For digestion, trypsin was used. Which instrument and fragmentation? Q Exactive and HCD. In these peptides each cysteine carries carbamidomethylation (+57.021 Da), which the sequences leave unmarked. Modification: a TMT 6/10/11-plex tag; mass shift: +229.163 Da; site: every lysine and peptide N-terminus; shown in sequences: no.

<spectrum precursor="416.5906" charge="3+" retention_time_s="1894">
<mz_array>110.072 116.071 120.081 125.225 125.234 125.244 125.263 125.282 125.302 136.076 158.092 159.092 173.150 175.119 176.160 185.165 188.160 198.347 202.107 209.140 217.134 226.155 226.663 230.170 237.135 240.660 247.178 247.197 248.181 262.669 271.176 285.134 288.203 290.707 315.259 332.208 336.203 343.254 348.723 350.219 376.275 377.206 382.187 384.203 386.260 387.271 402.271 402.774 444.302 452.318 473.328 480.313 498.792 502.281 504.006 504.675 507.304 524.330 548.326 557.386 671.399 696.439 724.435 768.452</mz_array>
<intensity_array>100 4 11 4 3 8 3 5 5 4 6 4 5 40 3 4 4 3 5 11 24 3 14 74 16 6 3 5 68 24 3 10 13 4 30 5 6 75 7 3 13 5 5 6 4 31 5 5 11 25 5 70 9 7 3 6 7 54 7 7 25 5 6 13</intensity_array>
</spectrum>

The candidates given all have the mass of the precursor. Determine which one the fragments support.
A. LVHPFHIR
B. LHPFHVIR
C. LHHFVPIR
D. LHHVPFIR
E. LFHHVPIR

Answer B: LHPFHVIR. Matched ions (b and y): 3 for A, 12 for B, 6 for C, 6 for D and 3 for E.

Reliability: 99%
Marked peaks:
175.12 → y1
288.20 → y2
387.27 → y3
524.33 → y4
262.67 → y4^2+
671.40 → y5
336.20 → y5^2+
768.45 → y6
343.25 → b1
480.31 → b2
240.66 → b2^2+
724.44 → b4
158.09 → y1-NH3
271.18 → y2-NH3
507.30 → y4-NH3
315.26 → a1
452.32 → a2
696.44 → a4
209.14 → int(HV-CO)
237.14 → int(HV)
285.13 → int(FH)
350.22 → int(HVI)
382.19 → int(HPF)
384.20 → int(FHV)
110.07 → immonium H
120.08 → immonium F
230.17 → whole tag